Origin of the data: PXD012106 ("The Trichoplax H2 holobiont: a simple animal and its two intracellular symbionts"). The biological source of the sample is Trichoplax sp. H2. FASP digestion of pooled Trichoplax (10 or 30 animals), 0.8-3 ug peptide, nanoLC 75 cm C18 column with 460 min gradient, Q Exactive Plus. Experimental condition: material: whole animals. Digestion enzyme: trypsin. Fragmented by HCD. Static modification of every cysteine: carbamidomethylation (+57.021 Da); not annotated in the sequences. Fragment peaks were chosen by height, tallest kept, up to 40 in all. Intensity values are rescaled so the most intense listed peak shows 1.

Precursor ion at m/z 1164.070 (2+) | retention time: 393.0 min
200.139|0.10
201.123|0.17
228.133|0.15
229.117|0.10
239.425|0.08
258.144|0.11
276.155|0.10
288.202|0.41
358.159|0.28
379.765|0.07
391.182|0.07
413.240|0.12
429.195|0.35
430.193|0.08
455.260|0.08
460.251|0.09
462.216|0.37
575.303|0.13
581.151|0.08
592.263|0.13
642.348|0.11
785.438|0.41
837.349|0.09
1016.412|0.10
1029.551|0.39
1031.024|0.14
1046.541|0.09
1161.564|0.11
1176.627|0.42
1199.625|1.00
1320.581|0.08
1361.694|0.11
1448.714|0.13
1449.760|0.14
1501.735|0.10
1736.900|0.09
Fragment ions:
y10 1176.627
y7 785.438
y9 1029.551
y4 462.216
b4 429.195
b3 358.159
a2 201.123
y13 1448.714
b5 592.263
y5 575.303
int IIAD 413.240
y12 1361.694
y2-H2O 258.144
b2 229.117
y2 276.155
int PFPI 455.260
y3 391.182
Candidates, best first:
- DIEAYSSLSGQFPFPIIADEK [90%]
PTMs: none
Chemical formula: C107H159N23O35
Theoretical neutral mass: 2326.1369 Da
Explained intensity: 53%
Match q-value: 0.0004
Protein: Thioredoxin domain-containing protein (TRIADDRAFT_49888, B3RP43)
Protein positions: 82-102
Observed mass: 2326.125 Da